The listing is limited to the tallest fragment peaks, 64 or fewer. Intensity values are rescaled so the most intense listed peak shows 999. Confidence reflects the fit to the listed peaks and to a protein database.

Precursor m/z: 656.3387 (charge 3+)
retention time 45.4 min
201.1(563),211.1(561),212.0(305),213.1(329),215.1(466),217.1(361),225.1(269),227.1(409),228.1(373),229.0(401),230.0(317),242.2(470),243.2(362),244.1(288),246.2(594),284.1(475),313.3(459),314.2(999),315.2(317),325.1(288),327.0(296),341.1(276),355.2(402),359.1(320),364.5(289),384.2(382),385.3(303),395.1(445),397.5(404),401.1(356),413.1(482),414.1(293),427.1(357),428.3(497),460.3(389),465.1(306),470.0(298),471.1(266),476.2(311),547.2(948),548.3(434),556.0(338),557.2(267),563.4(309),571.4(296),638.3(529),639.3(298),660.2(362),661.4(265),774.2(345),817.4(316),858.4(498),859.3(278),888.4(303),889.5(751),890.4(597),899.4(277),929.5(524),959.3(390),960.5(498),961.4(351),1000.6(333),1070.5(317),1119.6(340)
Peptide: AIEVGYSEGTADNLSTLVK - confident
Elemental formula: C85H139N21O32
Monoisotopic mass: 1965.9895 Da
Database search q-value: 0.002
Source protein: Membrane protein NfeD1b (nfeD1, P54465)
Residues: 190-208
Species: Bacillus subtilis
Observed mass: 1965.994 Da
Order not fixed by the main ion series: A1-V4, G5-T10, D12-L14, V18-K19
Identified fragments: y2 = 246.2; y3 = 359.1; b4 = 413.1; y4 = 460.3; y5 = 547.2; y5 13C = 548.3; y8 = 889.5; y9 = 960.5; y9 13C = 961.4

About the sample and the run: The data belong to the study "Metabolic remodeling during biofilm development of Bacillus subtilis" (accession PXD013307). Sample organism: Bacillus subtilis subsp. subtilis NCIB 3610 = ATCC 6051 = DSM 10. The sample: strain: NCIB 3610; material: pellicle biofilm cells; time: 32 h. Enzyme used for proteolysis: trypsin. Ion dissociation was performed by HCD. Fragment masses are of low resolution, good to about 0.5 m/z.